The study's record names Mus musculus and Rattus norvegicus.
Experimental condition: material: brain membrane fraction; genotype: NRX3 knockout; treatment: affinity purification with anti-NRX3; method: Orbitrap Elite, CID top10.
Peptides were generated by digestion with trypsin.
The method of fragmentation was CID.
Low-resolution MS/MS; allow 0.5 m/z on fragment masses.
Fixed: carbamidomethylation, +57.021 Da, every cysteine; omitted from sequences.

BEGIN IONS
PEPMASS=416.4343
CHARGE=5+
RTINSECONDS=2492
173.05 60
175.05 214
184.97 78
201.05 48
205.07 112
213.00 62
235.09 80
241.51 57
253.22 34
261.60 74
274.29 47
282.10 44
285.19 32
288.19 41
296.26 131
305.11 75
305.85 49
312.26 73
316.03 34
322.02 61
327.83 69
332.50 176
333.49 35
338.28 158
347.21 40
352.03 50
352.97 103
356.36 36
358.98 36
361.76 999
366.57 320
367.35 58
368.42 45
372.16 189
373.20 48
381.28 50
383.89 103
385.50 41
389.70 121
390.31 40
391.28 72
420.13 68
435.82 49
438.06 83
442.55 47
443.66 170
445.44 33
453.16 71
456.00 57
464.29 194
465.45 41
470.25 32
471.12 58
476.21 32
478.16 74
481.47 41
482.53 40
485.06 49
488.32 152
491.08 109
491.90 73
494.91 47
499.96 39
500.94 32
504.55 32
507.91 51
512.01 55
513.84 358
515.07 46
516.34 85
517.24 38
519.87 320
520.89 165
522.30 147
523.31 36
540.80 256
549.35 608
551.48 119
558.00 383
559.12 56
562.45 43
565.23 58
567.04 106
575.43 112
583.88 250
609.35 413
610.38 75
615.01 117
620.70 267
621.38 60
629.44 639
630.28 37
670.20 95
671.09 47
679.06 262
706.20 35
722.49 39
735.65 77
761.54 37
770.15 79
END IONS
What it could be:
#1 KPIGSLHHGLGCVLSLPHR	firm, 99%
Chemical formula: C92H152N30O23S
Calculated mass: 2077.1367 Da
Matched intensity: 39%
Bond coverage: 9 of 18
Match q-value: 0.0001
Order not shown by the fragments: K1-G9, L10-G11
Fragment ions: y1 175.05; y3(2+) 205.07; y2 312.26; y6(2+) 361.76; b11(3+) 366.57; b9(2+) 464.29; y9(2+) or b15(3+) 519.87; y4 522.30; y4 13C 523.31; b11(2+) 549.35; y5 609.35; y5 13C 610.38; b12(2+) 629.44; b13(2+) 679.06; y6 722.49